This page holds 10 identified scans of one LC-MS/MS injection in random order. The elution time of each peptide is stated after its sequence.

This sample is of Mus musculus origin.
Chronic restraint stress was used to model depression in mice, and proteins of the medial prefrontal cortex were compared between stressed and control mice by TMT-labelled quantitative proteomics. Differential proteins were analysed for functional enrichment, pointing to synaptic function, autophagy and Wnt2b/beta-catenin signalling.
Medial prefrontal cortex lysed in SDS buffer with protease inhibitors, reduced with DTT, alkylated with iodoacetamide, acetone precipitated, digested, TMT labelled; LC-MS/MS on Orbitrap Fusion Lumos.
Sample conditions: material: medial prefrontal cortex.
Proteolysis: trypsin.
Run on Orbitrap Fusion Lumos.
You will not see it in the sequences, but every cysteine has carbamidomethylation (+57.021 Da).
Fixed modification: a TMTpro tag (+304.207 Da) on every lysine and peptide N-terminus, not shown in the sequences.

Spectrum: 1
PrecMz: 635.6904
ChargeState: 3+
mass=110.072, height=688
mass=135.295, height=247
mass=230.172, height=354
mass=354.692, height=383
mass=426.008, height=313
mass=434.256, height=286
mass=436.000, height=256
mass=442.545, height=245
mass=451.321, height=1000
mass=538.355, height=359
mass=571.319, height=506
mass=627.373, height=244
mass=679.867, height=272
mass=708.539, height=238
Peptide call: EHHTTGLTWSK [secure, 99%]
Marked peaks: imm(H) = 110.072 | b3^2+ = 354.692 | b1 = 434.256 | y1 = 451.321 | y2 = 538.355 | b2 = 571.319
Recorded at 25.8 min

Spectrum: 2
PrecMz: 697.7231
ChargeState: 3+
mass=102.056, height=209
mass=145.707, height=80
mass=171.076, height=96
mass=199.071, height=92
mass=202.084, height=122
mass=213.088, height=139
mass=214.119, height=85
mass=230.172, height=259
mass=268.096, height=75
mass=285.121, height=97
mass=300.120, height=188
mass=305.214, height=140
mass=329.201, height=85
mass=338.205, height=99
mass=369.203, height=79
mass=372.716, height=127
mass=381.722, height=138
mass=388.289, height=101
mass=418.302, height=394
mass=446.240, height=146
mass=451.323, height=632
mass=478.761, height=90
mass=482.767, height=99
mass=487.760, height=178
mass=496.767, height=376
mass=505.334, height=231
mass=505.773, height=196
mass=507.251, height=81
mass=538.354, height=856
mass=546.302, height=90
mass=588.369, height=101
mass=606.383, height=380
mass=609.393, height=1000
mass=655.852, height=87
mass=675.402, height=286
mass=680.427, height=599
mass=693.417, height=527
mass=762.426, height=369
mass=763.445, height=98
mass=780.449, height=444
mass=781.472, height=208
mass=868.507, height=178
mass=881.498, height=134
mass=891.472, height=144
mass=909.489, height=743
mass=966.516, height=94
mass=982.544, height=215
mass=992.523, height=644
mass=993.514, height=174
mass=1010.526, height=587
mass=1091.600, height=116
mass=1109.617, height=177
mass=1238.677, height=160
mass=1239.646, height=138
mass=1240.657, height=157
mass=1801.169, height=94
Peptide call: LSTSSETVNSTAASK [secure, 99%]
Marked peaks: imm(E) = 102.056 | NS internal = 202.084 | VN internal = 214.119 | intact tag = 305.214 | b1 = 418.302 | y1 = 451.323 | y7-18^2+ = 482.767 | b2 = 505.334 | y2 = 538.354 | b3-18 = 588.369 | b3 = 606.383 | y3 = 609.393 | b4-18 = 675.402 | y4 = 680.427 | b4 = 693.417 | b5-18 = 762.426 | b5 = 780.449 | y5 = 781.472 | y6 = 868.507 | a6 = 881.498 | b6-18 = 891.472 | b6 = 909.489 | y7 = 982.544 | b7-18 = 992.523 | b7 = 1010.526 | b8-18 = 1091.600 | b8 = 1109.617
Recorded at 28.1 min

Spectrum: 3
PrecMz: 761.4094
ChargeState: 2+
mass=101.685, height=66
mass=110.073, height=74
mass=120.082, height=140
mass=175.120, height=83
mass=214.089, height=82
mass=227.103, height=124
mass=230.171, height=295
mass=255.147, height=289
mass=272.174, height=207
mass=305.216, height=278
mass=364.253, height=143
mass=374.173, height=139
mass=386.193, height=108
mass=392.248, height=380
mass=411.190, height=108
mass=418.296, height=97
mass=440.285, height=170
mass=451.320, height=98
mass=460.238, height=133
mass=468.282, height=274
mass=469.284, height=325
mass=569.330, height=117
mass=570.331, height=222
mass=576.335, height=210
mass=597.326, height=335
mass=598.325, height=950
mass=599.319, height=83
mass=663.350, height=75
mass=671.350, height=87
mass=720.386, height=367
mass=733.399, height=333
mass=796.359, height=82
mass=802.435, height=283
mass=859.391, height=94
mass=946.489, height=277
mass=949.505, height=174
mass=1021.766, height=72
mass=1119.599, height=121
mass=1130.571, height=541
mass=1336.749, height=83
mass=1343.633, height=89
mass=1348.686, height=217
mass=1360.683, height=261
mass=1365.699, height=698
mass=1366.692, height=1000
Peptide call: SPSPEFIGMPR [secure, 99%]
Marked peaks: imm(F) = 120.082 | y1 = 175.120 | y2-17 = 255.147 | y2 = 272.174 | intact tag = 305.216 | a1 = 364.253 | PEF internal = 374.173 | y3-17 = 386.193 | b1 = 392.248 | PSPE internal = 411.190 | y4 = 460.238 | b3 = 576.335 | y6 = 720.386 | b5 = 802.435 | y8 = 946.489 | b6 = 949.505 | b8 = 1119.599 | y10 = 1130.571
Recorded at 38.8 min

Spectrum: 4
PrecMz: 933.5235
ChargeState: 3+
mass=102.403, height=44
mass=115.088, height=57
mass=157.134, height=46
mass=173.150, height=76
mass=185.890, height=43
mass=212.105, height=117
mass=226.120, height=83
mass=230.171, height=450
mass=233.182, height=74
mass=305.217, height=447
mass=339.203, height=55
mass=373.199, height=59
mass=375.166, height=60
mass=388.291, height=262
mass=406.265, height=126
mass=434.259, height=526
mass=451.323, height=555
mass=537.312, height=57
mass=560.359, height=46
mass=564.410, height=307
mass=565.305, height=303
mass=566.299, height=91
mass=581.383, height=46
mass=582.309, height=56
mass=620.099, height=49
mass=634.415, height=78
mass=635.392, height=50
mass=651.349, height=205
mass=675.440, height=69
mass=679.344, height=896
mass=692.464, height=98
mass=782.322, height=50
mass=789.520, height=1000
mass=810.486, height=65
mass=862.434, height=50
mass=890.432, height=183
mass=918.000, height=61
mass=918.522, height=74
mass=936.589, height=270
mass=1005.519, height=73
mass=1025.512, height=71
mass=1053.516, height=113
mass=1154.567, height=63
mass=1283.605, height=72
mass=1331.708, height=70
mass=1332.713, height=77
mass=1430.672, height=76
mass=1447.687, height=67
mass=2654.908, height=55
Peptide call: EMNPNYTEFKFPQIK [secure, 99%]
Marked peaks: NP internal = 212.105 | PQ internal = 226.120 | intact tag = 305.217 | PQI internal = 339.203 | PNY internal = 375.166 | a1 = 406.265 | b1 = 434.259 | y1 = 451.323 | a2 = 537.312 | y2 = 564.410 | b2 = 565.305 | a3 = 651.349 | y3-17 = 675.440 | b3 = 679.344 | y3 = 692.464 | y4 = 789.520 | b5 = 890.432 | y5 = 936.589 | b11^2+ = 1005.519 | a6 = 1025.512 | b6 = 1053.516 | b7 = 1154.567 | b8 = 1283.605 | b9 = 1430.672
Recorded at 45.8 min

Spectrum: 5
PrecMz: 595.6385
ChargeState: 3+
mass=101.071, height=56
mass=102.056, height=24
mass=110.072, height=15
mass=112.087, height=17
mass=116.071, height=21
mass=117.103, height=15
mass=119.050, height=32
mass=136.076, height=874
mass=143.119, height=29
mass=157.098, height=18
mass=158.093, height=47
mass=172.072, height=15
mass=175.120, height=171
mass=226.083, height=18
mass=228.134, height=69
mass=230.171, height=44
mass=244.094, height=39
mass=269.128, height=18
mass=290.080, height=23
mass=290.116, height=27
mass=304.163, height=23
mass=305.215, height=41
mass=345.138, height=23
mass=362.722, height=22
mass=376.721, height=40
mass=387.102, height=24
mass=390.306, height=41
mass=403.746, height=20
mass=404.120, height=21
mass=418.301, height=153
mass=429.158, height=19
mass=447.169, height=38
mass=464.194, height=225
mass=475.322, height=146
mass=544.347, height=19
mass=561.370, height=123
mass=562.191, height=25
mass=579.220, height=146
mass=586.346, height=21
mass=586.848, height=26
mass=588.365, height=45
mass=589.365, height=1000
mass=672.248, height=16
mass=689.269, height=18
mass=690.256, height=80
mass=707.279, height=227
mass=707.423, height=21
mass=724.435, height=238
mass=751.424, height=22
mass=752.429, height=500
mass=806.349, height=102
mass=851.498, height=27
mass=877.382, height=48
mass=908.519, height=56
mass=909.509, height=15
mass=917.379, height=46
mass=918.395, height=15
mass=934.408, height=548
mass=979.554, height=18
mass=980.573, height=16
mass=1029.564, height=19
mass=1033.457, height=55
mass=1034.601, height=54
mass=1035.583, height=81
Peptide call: LGNYVGAVQDCER [secure, 99%]
Marked peaks: imm(Q) = 101.071 | imm(E) = 102.056 | imm(R-17) = 112.087 | imm(Y) = 136.076 | VG internal = 157.098 | y1-17 = 158.093 | GN internal = 172.072 | y1 = 175.120 | VQ internal = 228.134 | QD internal = 244.094 | CE internal = 290.080 | y4^2+ = 290.116 | y2 = 304.163 | intact tag = 305.215 | y5-18^2+ = 345.138 | a1 = 390.306 | b1 = 418.301 | y3-17 = 447.169 | y3 = 464.194 | b2 = 475.322 | a3 = 561.370 | y4-17 = 562.191 | y4 = 579.220 | b3 = 589.365 | y5-18 = 689.269 | y5-17 = 690.256 | y5 = 707.279 | a4 = 724.435 | b4 = 752.429 | y6 = 806.349 | b5 = 851.498 | y7 = 877.382 | b6 = 908.519 | y8-17 = 917.379 | y8 = 934.408 | b7 = 979.554
Recorded at 37.2 min

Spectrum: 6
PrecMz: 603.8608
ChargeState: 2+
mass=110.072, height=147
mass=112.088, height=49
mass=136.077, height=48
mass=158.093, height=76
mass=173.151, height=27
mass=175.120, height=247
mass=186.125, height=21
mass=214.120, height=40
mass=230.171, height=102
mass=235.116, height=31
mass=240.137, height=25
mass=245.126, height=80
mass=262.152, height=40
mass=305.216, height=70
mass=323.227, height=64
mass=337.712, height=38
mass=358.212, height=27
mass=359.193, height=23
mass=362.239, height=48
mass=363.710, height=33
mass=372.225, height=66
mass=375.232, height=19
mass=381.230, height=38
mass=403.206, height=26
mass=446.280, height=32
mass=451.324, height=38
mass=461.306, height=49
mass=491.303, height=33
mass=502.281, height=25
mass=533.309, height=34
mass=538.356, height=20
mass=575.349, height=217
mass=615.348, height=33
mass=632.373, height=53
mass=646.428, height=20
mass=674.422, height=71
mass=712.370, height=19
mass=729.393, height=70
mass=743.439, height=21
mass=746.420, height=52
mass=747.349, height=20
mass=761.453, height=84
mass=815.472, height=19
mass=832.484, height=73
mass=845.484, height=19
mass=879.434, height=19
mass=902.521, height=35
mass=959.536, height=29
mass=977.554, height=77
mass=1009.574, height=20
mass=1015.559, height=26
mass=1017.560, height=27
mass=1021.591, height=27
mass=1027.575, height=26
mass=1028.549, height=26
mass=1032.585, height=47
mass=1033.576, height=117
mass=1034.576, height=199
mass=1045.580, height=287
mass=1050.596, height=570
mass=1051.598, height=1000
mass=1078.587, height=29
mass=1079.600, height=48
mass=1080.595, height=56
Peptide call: GVNVSALSR [secure, 99%]
Marked peaks: imm(R-17) = 112.088 | y1-17 = 158.093 | y1 = 175.120 | y2-17 = 245.126 | y2 = 262.152 | intact tag = 305.216 | y3-17 = 358.212 | SALS internal = 359.193 | b1 = 362.239 | y3 = 375.232 | y4 = 446.280 | b2 = 461.306 | y5 = 533.309 | b3 = 575.349 | y6-17 = 615.348 | y6 = 632.373 | a4 = 646.428 | b4 = 674.422 | y7-17 = 729.393 | b5-18 = 743.439 | y7 = 746.420 | b5 = 761.453 | b6-17 = 815.472 | b6 = 832.484 | y8 = 845.484 | b8-17 = 1015.559 | b8 = 1032.585
Recorded at 28.2 min

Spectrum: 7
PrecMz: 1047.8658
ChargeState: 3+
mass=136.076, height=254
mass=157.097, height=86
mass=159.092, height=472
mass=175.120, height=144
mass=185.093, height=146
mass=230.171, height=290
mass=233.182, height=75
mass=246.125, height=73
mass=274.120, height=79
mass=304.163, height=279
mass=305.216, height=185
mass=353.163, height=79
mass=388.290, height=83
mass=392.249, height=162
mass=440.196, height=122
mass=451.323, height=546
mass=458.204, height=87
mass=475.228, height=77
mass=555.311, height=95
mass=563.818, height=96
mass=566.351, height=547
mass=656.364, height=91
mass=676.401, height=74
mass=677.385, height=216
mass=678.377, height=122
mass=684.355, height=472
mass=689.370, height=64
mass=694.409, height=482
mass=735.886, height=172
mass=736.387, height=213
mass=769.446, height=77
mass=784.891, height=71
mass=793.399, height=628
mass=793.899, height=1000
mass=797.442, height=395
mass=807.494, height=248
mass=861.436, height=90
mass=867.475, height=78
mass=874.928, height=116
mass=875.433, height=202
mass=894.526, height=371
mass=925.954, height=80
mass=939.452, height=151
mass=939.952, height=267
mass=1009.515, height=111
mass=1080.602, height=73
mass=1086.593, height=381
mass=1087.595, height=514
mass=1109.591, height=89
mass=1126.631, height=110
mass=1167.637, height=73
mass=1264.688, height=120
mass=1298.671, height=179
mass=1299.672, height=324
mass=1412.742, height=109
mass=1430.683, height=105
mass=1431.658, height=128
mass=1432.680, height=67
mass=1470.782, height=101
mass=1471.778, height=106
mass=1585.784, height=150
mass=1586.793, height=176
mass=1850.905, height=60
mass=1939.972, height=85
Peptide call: FREFLETQDDYEPSWSLQDK [secure, 99%]
Marked peaks: imm(Y) = 136.076 | PS-28 internal = 157.097 | imm(W) = 159.092 | PS internal = 185.093 | SW-28 internal = 246.125 | SW internal = 274.120 | intact tag = 305.216 | y1 = 451.323 | PSWS internal = 458.204 | b6^2+ = 563.818 | y2 = 566.351 | y3-18 = 676.401 | y3-17 = 677.385 | b8^2+ = 678.377 | y3 = 694.409 | b9^2+ = 735.886 | b9^2+ isotope = 736.387 | b10-17^2+ = 784.891 | b10^2+ = 793.399 | b10^2+ isotope = 793.899 | y4 = 807.494 | b4-17 = 867.475 | b11^2+ = 874.928 | b11^2+ isotope = 875.433 | y5 = 894.526 | b12^2+ = 939.452 | b12^2+ isotope = 939.952 | y6 = 1080.602 | b6-17 = 1109.591 | b6 = 1126.631 | y7 = 1167.637 | y8 = 1264.688 | b10 = 1585.784 | b10 isotope = 1586.793
Recorded at 49.7 min

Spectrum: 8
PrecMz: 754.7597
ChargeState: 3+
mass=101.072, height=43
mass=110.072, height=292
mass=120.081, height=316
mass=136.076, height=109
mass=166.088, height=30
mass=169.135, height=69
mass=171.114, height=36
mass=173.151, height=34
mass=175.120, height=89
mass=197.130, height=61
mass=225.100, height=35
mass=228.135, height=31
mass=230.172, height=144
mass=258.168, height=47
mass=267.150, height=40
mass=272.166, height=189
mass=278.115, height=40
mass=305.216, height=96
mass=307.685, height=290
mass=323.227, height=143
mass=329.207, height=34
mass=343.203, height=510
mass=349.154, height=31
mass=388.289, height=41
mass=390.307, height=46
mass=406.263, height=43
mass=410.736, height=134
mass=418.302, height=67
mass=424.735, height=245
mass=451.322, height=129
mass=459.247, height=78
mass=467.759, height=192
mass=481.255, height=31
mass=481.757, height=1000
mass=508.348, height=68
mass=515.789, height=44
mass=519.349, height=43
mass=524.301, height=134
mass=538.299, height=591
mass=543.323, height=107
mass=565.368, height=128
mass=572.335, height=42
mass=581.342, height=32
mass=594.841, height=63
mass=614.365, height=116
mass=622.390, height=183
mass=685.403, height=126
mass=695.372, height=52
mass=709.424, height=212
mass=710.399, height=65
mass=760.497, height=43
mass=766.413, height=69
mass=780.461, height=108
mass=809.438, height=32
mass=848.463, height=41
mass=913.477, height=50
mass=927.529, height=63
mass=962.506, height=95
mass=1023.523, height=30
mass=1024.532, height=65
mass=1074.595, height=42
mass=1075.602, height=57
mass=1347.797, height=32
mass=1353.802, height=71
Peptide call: THAAYNLLFFASGGGK [secure, 99%]
Marked peaks: imm(H) = 110.072 | imm(F) = 120.081 | imm(Y) = 136.076 | NL internal = 228.135 | b2^2+ = 272.166 | YN internal = 278.115 | intact tag = 305.216 | b3^2+ = 307.685 | b4^2+ = 343.203 | AYN internal = 349.154 | b1 = 406.263 | b5^2+ = 424.735 | y1 = 451.322 | b6^2+ = 481.757 | y2 = 508.348 | b7^2+ = 538.299 | b2 = 543.323 | y3 = 565.368 | b8^2+ = 594.841 | b3 = 614.365 | y4 = 622.390 | b4 = 685.403 | y5 = 709.424 | y6 = 780.461 | b5 = 848.463 | y7 = 927.529 | b6 = 962.506 | y8 = 1074.595 | b7 = 1075.602
Recorded at 48.5 min

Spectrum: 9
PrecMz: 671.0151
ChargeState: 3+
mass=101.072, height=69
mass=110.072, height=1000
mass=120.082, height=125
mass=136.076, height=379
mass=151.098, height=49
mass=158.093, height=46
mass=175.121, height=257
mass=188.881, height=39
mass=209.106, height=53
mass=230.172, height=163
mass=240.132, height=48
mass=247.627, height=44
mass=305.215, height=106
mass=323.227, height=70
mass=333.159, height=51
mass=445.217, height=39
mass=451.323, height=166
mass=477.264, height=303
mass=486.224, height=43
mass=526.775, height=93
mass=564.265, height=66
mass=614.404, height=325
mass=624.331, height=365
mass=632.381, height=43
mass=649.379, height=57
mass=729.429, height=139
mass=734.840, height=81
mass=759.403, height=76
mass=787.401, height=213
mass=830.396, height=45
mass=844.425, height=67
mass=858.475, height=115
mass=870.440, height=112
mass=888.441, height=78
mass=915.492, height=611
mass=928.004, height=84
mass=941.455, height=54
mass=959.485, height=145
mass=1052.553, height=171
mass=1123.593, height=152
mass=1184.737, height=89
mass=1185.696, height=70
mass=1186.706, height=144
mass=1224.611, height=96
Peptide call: GDFYTAHGEDALLAAR [secure, 99%]
Marked peaks: imm(H) = 110.072 | imm(F) = 120.082 | imm(Y) = 136.076 | y1-17 = 158.093 | y1 = 175.121 | AH internal = 209.106 | intact tag = 305.215 | b2 = 477.264 | y10^2+ = 526.775 | y6 = 614.404 | b3 = 624.331 | y7 = 729.429 | b11^2+ = 734.840 | a4 = 759.403 | b4 = 787.401 | y8 = 858.475 | b5-18 = 870.440 | b5 = 888.441 | y9 = 915.492 | b6 = 959.485 | y10 = 1052.553 | y11 = 1123.593
Recorded at 37.0 min

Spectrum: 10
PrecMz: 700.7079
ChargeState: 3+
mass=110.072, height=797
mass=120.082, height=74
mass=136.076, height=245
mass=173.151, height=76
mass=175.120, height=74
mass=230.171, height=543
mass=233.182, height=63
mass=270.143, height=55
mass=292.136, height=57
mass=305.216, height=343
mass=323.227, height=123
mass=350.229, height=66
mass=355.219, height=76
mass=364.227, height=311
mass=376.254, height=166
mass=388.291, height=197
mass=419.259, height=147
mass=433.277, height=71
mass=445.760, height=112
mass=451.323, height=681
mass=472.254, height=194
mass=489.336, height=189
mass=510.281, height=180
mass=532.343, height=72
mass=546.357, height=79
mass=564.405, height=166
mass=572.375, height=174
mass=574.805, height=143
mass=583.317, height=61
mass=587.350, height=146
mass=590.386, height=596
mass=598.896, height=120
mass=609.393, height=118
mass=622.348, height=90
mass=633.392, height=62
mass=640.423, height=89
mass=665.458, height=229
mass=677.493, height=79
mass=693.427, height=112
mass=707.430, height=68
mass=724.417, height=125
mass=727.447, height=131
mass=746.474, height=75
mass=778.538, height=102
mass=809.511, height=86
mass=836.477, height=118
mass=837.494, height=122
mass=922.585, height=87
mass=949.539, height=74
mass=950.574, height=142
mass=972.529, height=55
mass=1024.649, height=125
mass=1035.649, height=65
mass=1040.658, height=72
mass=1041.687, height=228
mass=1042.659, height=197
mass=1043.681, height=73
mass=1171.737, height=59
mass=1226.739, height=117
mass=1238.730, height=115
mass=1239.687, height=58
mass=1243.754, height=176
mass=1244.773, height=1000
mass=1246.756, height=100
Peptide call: AITHYEEQMNQK [secure, 99%]
Marked peaks: imm(H) = 110.072 | imm(Y) = 136.076 | intact tag = 305.216 | b4-18^2+ = 355.219 | b4^2+ = 364.227 | b1 = 376.254 | b5^2+ = 445.760 | y1 = 451.323 | b2 = 489.336 | b6^2+ = 510.281 | b3-18 = 572.375 | b7^2+ = 574.805 | b3 = 590.386 | y3 = 693.427 | b4 = 727.447
Recorded at 30.7 min